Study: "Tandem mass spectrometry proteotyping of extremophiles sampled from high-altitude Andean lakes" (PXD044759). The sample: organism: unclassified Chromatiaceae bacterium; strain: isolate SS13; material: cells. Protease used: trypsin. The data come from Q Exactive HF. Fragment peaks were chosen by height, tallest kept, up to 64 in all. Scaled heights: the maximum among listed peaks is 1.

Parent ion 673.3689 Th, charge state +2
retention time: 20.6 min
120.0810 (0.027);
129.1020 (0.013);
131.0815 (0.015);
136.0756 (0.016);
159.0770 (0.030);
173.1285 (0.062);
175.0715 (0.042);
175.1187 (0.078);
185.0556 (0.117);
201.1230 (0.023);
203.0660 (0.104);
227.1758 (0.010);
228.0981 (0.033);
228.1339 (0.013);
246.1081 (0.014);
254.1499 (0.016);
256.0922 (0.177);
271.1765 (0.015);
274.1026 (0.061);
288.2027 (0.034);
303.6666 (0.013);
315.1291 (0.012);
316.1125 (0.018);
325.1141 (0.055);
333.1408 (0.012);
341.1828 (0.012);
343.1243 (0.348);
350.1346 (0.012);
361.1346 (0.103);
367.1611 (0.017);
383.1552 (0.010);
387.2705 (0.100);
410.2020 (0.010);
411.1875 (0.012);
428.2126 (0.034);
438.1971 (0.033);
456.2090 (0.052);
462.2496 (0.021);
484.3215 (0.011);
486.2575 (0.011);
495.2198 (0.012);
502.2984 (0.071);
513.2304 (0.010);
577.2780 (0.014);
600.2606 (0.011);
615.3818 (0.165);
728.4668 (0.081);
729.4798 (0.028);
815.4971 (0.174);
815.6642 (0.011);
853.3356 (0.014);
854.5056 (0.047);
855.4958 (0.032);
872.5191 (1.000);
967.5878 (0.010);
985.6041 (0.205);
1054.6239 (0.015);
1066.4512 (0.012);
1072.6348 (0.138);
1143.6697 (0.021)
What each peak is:
y1 +R	175.1187
y2 +I	288.2027
y3 +V	387.2705
y4 +D	502.2984
y5 +L	615.3818
y6 +I	728.4668
y7 +S	815.4971
y8 +G	872.5191
y9 +I	985.6041
y10 +S	1072.6348
y11 +A	1143.6697
b2 +DS	203.0660
b3 +A	274.1026
b4 +S	361.1346
y2-NH3	271.1765
y8-H2O	854.5056
y8-NH3	855.4958
y9-H2O	967.5878
y10-H2O	1054.6239
b2-H2O	185.0556
b3-H2O	256.0922
b4-H2O	343.1243
b5-H2O	456.2090
b6-H2O	513.2304
b7-H2O	600.2606
a2	175.0715
a3	246.1081
a4	333.1408
internal SA-CO	131.0815
internal SA	159.0770
internal SI-CO	173.1285
internal SI	201.1230
internal IL	227.1758
Proposed sequence: DSASIGSILDVIR (99%)
Modifications: none
Elemental formula: C57H100N16O21
Mass error: -1.2 ppm
Matched intensity: 87%
Bonds covered: 11 of 12
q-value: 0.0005
Observed mass: 1344.723 Da